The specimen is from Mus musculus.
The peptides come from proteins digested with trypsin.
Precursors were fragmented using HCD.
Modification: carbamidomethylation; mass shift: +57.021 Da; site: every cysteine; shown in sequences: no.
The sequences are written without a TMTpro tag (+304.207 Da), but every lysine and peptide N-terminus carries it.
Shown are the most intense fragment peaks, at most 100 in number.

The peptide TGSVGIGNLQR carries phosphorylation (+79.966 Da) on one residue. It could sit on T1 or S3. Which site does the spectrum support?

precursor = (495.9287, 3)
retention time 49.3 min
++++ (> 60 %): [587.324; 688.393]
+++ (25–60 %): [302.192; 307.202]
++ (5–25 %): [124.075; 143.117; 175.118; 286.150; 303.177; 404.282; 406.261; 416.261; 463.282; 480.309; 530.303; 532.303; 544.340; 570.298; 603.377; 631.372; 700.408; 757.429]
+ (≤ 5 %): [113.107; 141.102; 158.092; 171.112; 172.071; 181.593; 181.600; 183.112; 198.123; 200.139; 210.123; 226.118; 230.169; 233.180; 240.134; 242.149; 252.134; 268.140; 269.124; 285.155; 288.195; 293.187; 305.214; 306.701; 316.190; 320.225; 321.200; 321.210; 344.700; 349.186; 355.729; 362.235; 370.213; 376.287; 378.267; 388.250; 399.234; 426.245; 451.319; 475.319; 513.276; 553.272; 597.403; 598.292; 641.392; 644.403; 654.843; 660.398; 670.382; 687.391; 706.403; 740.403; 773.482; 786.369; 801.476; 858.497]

So it is S3: TGS[Phospho]VGIGNLQR. b1 at 406.261 and b2 at 463.282 will fit S3 but will not fit T1.

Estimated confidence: firm, 99%
Peak assignments:
m/z 143.12: int. GI-CO
m/z 158.09: y1-NH3
m/z 171.11: int. GI
m/z 172.07: int. GN
m/z 175.12: y1
m/z 242.15: int. LQ
m/z 285.16: int. IGN
m/z 286.15: y2-NH3
m/z 303.18: y2
m/z 305.21: cleaved tag
m/z 378.27: a1
m/z 399.23: y3-NH3
m/z 406.26: b1
m/z 416.26: y3
m/z 463.28: b2
m/z 513.28: y4-NH3
m/z 530.30: y4
m/z 532.30: b3-H3PO4
m/z 570.30: y5-NH3
m/z 587.32: y5
m/z 631.37: b4-H3PO4
m/z 688.39: b5-H3PO4
m/z 700.41: y6
m/z 740.40: y7-NH3
m/z 757.43: y7
m/z 786.37: b5
m/z 801.48: b6-H3PO4
m/z 858.50: b7-H3PO4